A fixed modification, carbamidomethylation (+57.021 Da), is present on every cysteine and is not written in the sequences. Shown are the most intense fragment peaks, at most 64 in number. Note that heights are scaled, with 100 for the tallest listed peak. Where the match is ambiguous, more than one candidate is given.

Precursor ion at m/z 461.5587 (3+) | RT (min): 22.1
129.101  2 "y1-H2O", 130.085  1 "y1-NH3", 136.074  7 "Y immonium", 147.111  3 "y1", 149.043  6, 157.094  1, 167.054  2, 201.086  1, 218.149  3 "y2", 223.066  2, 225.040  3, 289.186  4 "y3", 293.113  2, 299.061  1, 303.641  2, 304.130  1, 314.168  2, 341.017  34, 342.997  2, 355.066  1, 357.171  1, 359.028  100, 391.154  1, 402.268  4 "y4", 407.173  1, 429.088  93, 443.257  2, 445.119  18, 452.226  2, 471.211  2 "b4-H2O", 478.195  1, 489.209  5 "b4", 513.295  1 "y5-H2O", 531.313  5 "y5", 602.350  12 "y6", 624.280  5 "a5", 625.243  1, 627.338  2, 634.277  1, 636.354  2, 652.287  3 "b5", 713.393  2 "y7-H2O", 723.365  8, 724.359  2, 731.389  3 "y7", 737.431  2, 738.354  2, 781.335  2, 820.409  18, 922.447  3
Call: CKAEYEAELAAK
P(correct): 90%
Elemental formula: C59H95N15O21S; Calculated monoisotopic mass: 1381.6548 Da; Matched intensity: 16%; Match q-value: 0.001; Species: Drosophila melanogaster

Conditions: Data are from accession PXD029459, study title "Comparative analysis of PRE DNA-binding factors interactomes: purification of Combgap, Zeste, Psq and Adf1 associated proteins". The material is from Drosophila melanogaster. Affinity purification coupled to mass spectrometry was used to identify proteins associated with four Polycomb Response Element DNA-binding factors (Combgap, Psq, Zeste and Adf1) in Drosophila. Nuclear extracts from S2 cells were immunoprecipitated with polyclonal antibodies against each factor or with non-immune rabbit IgG as a control, each in triplicate. Experimental condition: strain: S2 cells; material: nuclear extract; extract: immunoprecipitation eluate. Enzyme: trypsin. The experiment used Orbitrap Fusion Lumos as its mass spectrometer.